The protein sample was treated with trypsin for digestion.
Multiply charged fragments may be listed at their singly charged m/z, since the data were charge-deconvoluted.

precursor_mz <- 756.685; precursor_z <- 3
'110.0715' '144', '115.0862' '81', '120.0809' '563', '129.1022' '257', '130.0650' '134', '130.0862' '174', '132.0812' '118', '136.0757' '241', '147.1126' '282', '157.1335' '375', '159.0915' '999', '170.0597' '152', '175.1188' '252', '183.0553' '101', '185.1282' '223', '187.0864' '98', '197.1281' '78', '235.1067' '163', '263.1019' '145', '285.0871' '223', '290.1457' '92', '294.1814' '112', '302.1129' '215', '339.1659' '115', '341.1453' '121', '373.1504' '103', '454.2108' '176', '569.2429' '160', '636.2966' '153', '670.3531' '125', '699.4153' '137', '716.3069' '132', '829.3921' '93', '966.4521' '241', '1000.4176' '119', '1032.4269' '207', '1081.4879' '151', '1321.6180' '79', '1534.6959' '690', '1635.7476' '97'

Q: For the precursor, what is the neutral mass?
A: 2267.033 Da [(m/z − 1.00728) × 3].

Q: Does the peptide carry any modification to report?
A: Yes - carbamidomethylation on C16.

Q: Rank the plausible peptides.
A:
1. LAWDFTPDQLDHLFDC(+57.02)FK (99%)

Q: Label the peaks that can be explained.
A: 110.0715 = immonium H, 120.0809 = immonium F, 129.1022 = y1-H2O, 130.0862 = y1-NH3, 147.1126 = y1, 157.1335 = a2, 159.0915 = immonium W, 185.1282 = b2, 235.1067 = internal DF-CO, 263.1019 = internal DF, 294.1814 = y2, 302.1129 = internal WD, 341.1453 = internal PDQ, 373.1504 = internal AWD, 454.2108 = y3, 569.2429 = y4, 716.3069 = y5, 829.3921 = y6, 966.4521 = y7, 1081.4879 = y8, 1534.6959 = y12, 1635.7476 = y13